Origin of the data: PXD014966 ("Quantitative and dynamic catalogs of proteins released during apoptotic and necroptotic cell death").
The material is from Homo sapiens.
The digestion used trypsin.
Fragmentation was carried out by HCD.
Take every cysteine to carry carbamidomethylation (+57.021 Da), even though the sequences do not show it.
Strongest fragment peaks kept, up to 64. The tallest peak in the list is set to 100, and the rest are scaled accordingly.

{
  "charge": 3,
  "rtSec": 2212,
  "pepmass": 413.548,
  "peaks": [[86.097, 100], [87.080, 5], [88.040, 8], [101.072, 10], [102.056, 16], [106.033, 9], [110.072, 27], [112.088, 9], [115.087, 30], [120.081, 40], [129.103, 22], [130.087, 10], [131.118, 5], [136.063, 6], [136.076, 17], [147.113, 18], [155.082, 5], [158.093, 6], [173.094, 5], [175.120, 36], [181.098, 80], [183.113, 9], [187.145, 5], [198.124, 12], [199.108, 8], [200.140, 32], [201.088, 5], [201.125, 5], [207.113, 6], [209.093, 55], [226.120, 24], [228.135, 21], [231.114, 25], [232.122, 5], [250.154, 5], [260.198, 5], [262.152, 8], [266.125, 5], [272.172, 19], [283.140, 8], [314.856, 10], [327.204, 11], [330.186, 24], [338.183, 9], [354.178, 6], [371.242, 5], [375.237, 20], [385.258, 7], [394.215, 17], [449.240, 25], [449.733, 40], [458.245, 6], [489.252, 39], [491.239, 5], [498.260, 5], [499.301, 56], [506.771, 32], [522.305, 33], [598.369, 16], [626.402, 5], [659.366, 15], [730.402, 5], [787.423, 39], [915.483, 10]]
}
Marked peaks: 86.097 (L/I immonium), 209.093 (b2-H2O), 120.081 (F immonium), 449.733 (y8-NH3 2+), 787.423 (y7), 489.252 (b9 2+), 175.120 (y1), 522.305 (y4), 506.771 (y9 2+), 110.072 (H immonium), 449.240 (y8-H2O 2+), 226.120 (PQ internal), 330.186 (y5 2+), 375.237 (y3), 394.215 (y7 2+), 102.056 (a1), 659.366 (y5), 198.124 (PQ-CO internal), 101.072 (Q immonium), 915.483 (y8), 112.088 (R-NH3 immonium), 338.183 (y9 3+), 183.113 (LS-H2O internal), 199.108 (a2), 262.152 (y2), 283.140 (PQG internal), 458.245 (y8 2+), 158.093 (y1-NH3), 354.178 (PQGA internal), 201.125 (LS internal), 491.239 (PQGAH internal), 730.402 (y6), 266.125 (GAH internal), 498.260 (y9-NH3 2+)
Proposed sequence: EPPQGAHFLSR
How sure: 99%
Mods: none
Explained intensity: 61%
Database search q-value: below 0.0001
Taxon: Homo sapiens
Residues whose order the peaks leave open: E1-P2